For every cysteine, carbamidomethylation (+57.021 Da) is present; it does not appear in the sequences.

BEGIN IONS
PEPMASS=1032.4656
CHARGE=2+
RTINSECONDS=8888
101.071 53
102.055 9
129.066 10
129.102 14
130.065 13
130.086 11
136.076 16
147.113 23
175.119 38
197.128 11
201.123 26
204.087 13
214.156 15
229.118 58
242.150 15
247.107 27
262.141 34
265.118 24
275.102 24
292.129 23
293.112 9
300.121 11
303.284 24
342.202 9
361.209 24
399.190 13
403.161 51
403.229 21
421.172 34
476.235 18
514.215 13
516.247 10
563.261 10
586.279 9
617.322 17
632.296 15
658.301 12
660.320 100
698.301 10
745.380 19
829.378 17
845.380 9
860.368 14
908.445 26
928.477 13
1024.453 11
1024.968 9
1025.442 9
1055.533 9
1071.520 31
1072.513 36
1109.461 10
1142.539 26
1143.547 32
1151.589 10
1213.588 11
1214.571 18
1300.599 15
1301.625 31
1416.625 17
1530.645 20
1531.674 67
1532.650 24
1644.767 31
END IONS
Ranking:
- EYQLN[Deamidated]DSAAYYLNDLDR | 85%
Modifications: deamidation on N5 | Molecular formula: C90H130N22O34 | Theoretical neutral mass: 2062.9120 Da | Residues the ladder does not order: E1-Y2, N5-D6, N13-D14, L15-D16
Fragment assignments:
175.12 → y_1 +R
403.23 → y_3 +LD
632.30 → y_5 +ND
745.38 → y_6 +L
908.45 → y_7 +Y
1071.52 → y_8 +Y
1142.54 → y_9 +A
1213.59 → y_10 +A
1300.60 → y_11 +S
1530.65 → y_13 +N[Deamidated]D
293.11 → b_2 +EY
421.17 → b_3 +Q
563.26 → y_9-NH3^2
275.10 → b_2-H2O
403.16 → b_3-H2O
516.25 → b_4-H2O
102.06 → a_1
265.12 → a_2
101.07 → immonium Q
136.08 → immonium Y
1143.55 → y_9 M+1

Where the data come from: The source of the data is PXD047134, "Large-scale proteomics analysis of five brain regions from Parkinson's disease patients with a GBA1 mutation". Sample from Homo sapiens. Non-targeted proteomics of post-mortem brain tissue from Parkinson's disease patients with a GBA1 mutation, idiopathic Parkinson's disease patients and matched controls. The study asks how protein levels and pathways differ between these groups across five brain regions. Tissue lysed in 5% SDS, S-Trap digestion with trypsin, nanoUPLC C18 (T3 HSS) 150 min gradient, Q Exactive HFX, data-dependent acquisition Top20. The sample: material: brain tissue; clinical group: control. Digest: trypsin. The peptide ions were fragmented by HCD.